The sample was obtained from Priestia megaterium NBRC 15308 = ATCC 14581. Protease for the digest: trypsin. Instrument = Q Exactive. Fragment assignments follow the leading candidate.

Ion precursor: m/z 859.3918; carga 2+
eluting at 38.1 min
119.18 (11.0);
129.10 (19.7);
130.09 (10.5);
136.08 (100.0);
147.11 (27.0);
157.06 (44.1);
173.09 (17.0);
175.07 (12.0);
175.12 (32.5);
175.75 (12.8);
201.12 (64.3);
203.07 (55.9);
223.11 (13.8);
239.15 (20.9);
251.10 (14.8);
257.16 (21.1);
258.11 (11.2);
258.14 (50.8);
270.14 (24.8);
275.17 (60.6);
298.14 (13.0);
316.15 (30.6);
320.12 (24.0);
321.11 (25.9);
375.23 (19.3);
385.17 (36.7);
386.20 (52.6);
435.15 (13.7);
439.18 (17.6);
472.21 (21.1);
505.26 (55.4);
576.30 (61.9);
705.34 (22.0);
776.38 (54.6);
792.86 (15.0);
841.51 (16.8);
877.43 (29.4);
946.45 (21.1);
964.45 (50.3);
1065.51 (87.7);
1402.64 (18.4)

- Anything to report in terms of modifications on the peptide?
  None.

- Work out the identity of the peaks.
  147.11: y1, 275.17: y2, 505.26: y4, 576.30: y5, 705.34: y6, 776.38: y7, 877.43: y8, 964.45: y9, 1065.51: y10, 1402.64: y13, 203.07: b2, 316.15: b3, 129.10: y1-H2O, 130.09: y1-NH3, 257.16: y2-H2O, 258.14: y2-NH3, 386.20: y3-H2O, 946.45: y9-H2O, 298.14: b3-H2O, 385.17: b4-H2O, 472.21: b5-H2O, 175.07: a2, 173.09: internal TA, 201.12: internal IS, 223.11: internal SY-CO, 251.10: internal SY, 258.11: internal EQ, 439.18: internal SSYT, 136.08: imm(Y)

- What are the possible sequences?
  SDISSYTSTAEATEQK 99%

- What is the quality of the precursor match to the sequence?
  Theory gives m/z 859.3918; the error is then 0.0 ppm.

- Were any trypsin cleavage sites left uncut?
  The peptide contains none.

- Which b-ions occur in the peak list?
  b2 and b3.